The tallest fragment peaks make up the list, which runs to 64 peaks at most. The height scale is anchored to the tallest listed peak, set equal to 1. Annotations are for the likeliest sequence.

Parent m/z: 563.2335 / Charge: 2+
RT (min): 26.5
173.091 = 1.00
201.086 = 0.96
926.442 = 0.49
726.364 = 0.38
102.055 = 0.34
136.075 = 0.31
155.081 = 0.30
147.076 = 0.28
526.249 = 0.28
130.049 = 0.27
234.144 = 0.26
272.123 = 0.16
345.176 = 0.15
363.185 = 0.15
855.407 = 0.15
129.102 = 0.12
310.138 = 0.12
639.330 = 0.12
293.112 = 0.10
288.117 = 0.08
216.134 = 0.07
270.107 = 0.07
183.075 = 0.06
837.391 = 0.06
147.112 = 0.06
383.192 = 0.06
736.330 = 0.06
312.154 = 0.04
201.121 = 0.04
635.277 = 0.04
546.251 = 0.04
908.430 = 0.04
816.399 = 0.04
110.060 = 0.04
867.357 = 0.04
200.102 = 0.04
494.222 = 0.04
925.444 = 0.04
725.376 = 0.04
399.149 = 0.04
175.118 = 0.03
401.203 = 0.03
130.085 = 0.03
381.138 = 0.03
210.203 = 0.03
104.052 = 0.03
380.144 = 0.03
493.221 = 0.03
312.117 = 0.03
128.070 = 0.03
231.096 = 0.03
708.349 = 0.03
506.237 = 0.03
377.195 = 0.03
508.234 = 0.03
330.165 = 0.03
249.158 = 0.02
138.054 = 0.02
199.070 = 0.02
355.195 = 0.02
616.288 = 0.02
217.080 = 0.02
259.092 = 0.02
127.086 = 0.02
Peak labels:
- 175.118: y1
- 377.195: y3
- 506.237: y4
- 635.277: y5
- 736.330: y6
- 867.357: y7
- 259.092: b2
- 102.055: a1
- 231.096: a2
- 104.052: imm M
Peptide call: EEMTEEMAR 90%
Mods: none
Error: +4.1 ppm
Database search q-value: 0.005
Neutral mass: 1124.452 Da
Order taken from the database: M7-A8

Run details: Proteolytic enzyme: trypsin. Spectrometer: Q Exactive HF-X.